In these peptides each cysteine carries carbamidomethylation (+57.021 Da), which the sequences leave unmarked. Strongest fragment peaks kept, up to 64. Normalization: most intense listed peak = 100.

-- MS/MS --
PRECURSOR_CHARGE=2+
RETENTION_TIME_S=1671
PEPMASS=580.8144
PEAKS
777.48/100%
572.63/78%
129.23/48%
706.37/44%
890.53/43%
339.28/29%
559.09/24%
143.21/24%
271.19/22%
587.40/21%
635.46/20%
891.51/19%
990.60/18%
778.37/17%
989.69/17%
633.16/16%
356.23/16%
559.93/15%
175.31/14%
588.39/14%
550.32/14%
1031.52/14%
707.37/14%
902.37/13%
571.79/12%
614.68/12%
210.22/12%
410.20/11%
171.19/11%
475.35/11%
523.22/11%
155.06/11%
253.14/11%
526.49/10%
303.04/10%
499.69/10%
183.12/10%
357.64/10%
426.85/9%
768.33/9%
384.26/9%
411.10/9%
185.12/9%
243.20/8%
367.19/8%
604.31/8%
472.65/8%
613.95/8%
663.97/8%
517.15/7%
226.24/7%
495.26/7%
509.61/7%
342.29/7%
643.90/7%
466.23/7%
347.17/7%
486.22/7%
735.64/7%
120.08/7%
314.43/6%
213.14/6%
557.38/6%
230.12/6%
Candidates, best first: {"[Carbamyl]-KVIAACGGSVR": "moderate", "K[Carbamyl]VIAACGGSVR": "very weak"}
Neutral mass: 1159.614 Da
Assigned peaks under the best match:
* 175.31 = y1
* 243.20 = a2
* 253.14 = b2-H2O
* 271.19 = b2
* 356.23 = a3
* 367.19 = b3-NH3
* 384.26 = b3
* 475.35 = y5
* 495.26 = y10^2+
* 526.49 = b5
* 571.79 = precursor-H2O^2+
* 635.46 = y6
* 706.37 = y7
* 707.37 = y7 13C
* 777.48 = y8
* 778.37 = y8 13C
* 890.53 = y9
* 891.51 = y9 13C
* 989.69 = y10

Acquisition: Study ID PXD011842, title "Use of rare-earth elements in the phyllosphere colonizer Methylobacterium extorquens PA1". Sample species: Methylorubrum extorquens PA1. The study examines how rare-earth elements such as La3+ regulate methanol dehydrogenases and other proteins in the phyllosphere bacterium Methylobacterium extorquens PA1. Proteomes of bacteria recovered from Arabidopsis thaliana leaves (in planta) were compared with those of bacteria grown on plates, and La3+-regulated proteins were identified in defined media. The sample: strain: PA1; material: bacterial cells. Proteolysis: trypsin. Setup: Orbitrap Fusion, HCD. Expect fragment mass errors of up to 0.5 m/z.